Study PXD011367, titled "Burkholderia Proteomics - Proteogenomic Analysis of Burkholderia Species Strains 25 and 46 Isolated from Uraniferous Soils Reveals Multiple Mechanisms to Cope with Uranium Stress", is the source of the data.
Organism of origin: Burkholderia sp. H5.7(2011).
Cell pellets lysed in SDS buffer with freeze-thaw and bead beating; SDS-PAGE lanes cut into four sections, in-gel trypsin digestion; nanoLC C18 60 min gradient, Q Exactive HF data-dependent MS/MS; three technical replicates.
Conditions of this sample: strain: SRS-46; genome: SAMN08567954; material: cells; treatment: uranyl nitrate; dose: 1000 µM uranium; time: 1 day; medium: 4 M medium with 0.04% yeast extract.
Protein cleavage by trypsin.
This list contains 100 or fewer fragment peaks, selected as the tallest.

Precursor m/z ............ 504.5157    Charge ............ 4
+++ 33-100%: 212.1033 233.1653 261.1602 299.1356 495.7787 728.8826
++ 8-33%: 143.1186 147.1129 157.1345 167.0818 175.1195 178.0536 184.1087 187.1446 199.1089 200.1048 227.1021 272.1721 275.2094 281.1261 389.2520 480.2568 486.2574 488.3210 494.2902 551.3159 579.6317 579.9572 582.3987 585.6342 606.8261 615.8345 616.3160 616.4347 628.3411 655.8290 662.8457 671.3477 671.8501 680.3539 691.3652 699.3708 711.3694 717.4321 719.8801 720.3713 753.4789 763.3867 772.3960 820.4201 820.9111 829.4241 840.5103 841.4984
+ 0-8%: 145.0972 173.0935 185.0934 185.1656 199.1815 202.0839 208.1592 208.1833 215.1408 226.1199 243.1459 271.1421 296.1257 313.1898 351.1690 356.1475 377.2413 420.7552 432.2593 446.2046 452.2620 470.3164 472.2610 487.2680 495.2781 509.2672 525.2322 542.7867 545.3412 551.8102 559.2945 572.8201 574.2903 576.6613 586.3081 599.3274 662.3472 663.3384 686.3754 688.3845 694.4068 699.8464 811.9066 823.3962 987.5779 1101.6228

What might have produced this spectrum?
IFPNSPEENFSHKVNKK (0.99)

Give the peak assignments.
m/z 147.1129: y1
m/z 167.0818: internal-SP-18
m/z 184.1087: internal-PN-28
m/z 185.0934: internal-SP
m/z 199.1089: internal-PE-28
m/z 202.0839: internal-NS
m/z 212.1033: internal-PN
m/z 227.1021: internal-PE
m/z 233.1653: a2
m/z 243.1459: b2-18
m/z 261.1602: b2
m/z 275.2094: y2
m/z 281.1261: internal-PNS-18
m/z 299.1356: internal-PNS
m/z 356.1475: internal-PEE
m/z 377.2413: y6^2+
m/z 389.2520: y3
m/z 420.7552: y7^2+
m/z 446.2046: internal-FPNS
m/z 452.2620: internal-SHKV
m/z 472.2610: b4
m/z 486.2574: y12^3+
m/z 488.3210: y4
m/z 494.2902: y8^2+
m/z 525.2322: internal-PNSPE
m/z 551.3159: y9^2+
m/z 559.2945: b5
m/z 585.6342: y15^3+
m/z 606.8261: y10-18^2+
m/z 615.8345: y10^2+
m/z 671.3477: y11-18^2+
m/z 671.8501: y11-17^2+
m/z 680.3539: y11^2+
m/z 719.8801: y12-18^2+
m/z 720.3713: y12-17^2+
m/z 728.8826: y12^2+
m/z 753.4789: y6
m/z 763.3867: y13-18^2+
m/z 772.3960: y13^2+
m/z 820.4201: y14-18^2+
m/z 820.9111: y14-17^2+
m/z 829.4241: y14^2+
m/z 840.5103: y7
m/z 987.5779: y8
m/z 1101.6228: y9